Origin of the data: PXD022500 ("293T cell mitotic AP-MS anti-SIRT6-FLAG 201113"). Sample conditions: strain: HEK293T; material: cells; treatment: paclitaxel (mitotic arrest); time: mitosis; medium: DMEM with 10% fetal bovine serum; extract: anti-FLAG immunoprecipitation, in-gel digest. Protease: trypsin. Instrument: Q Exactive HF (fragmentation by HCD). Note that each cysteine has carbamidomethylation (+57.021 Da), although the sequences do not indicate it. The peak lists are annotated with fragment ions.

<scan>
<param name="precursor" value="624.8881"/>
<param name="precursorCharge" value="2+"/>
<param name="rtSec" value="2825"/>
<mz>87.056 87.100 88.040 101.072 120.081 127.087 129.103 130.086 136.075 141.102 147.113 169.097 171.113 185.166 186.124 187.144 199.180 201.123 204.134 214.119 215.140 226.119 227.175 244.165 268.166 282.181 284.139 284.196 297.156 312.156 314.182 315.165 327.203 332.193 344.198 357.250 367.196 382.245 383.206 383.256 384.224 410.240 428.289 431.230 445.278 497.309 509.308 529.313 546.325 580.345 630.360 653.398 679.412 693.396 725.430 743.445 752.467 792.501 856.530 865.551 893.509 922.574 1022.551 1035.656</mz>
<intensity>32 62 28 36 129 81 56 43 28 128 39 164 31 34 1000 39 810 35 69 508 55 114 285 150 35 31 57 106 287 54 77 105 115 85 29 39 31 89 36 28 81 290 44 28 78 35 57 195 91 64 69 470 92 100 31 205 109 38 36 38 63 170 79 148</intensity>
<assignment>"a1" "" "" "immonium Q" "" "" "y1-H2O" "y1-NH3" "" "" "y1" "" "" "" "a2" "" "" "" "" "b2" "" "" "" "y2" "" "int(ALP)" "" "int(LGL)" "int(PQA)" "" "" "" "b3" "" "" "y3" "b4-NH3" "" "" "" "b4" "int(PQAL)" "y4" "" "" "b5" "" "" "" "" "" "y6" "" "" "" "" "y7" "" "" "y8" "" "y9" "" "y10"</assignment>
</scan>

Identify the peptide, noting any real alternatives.
NVLGLVPQALPK
Confidence: secure, 99%

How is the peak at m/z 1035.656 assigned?
The ion observed at m/z 1035.656 is y10. It represents the last 10 residues (LGLVPQALPK), charge 1+.

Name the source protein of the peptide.
Zinc finger protein 687 (ZNF687, Q8N1G0), residues 440 to 451.

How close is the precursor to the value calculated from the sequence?
A theoretical m/z of 624.8874 puts the error at +1.2 ppm.

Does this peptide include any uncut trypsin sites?
Count: 0.